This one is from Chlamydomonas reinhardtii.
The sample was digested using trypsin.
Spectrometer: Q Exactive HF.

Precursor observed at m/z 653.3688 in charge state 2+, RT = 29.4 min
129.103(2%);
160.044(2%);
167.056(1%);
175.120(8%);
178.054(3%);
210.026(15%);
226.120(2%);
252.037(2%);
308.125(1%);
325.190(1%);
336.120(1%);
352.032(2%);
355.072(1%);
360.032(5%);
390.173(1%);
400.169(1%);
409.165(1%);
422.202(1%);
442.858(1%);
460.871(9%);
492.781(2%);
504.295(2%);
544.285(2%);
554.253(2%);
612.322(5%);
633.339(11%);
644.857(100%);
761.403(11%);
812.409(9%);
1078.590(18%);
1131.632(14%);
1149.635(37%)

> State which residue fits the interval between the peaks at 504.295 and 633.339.
Spacing 129.044 -> glutamate (E), residue mass 129.043.

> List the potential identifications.
RAYLEQKLER, confident

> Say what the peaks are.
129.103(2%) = ?;
160.044(2%) = ?;
167.056(1%) = ?;
175.120(8%) = y1;
178.054(3%) = ?;
210.026(15%) = ?;
226.120(2%) = ?;
252.037(2%) = ?;
308.125(1%) = ?;
325.190(1%) = ?;
336.120(1%) = ?;
352.032(2%) = ?;
355.072(1%) = ?;
360.032(5%) = ?;
390.173(1%) = ?;
400.169(1%) = ?;
409.165(1%) = ?;
422.202(1%) = ?;
442.858(1%) = ?;
460.871(9%) = ?;
492.781(2%) = b8-H2O^2;
504.295(2%) = b4;
544.285(2%) = ?;
554.253(2%) = ?;
612.322(5%) = ?;
633.339(11%) = b5;
644.857(100%) = p-NH3^2;
761.403(11%) = b6;
812.409(9%) = ?;
1078.590(18%) = y8;
1131.632(14%) = b9;
1149.635(37%) = y9